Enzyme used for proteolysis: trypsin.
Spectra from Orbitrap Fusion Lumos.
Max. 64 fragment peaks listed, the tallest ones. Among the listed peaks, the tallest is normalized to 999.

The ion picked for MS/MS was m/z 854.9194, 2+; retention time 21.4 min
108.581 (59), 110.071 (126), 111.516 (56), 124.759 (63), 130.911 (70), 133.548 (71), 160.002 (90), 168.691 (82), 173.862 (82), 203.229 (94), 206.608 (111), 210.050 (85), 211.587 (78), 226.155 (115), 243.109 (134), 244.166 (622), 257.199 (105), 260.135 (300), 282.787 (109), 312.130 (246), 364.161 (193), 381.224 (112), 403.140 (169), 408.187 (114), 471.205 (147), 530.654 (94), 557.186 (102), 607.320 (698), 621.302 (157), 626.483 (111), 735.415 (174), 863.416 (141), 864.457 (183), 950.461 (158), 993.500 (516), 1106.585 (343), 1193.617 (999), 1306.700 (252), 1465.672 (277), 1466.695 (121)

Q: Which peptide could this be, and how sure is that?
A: {"AGNC[+57.0215]LSIEEKPEHPK": "99%"}

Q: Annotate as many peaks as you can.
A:
y2	244.166
y3	381.224
y5	607.320
y6	735.415
y7	864.457
y8	993.500
y9	1106.585
y10	1193.617
y11	1306.700
b3	243.109
b4	403.140
b13	1465.672
y2-H2O	226.155
internal PEH	364.161
H immonium	110.071

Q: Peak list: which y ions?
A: y2, y3, y5, y6, y7, y8, y9, y10 and y11.

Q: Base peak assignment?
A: Ion y10 is the peak at m/z 1193.617: the last 10 residues (SIEEKPEHPK), charge 1+.